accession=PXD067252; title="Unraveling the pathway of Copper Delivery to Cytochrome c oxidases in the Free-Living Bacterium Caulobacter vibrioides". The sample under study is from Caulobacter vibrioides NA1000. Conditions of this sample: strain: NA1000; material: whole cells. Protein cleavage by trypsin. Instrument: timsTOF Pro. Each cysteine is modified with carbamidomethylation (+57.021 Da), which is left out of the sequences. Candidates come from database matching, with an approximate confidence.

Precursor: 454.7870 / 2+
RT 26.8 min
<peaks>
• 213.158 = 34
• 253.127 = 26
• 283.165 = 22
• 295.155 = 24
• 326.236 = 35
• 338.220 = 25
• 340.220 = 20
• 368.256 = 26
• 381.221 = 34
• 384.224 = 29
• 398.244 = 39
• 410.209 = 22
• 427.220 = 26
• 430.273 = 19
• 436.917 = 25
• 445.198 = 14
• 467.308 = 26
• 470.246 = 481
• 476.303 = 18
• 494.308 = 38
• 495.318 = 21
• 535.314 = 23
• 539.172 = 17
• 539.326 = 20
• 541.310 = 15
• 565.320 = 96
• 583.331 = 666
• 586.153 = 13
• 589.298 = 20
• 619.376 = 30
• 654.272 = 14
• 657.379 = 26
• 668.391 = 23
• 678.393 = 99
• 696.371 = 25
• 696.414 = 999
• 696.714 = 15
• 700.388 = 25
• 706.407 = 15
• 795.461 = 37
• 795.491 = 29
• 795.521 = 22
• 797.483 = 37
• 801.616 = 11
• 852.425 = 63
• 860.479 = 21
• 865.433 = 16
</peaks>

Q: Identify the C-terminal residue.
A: Arginine, i.e. R.

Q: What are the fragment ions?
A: [(470.246, "y4"), (583.331, "y5 +L"), (696.414, "y6 +L"), (795.491, "y7 +V"), (398.244, "y7++"), (213.158, "b2 +LV"), (295.155, "y2-NH3"), (565.320, "y5-H2O"), (283.165, "y5-H2O++")]

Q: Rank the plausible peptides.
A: {"LVLLSAHR": "high"}

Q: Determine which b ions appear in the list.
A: b2.

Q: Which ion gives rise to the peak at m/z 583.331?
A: m/z 583.331 represents y5, namely the last 5 residues (LSAHR), charge 1+.

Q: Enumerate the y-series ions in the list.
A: y4, y5, y6 and y7.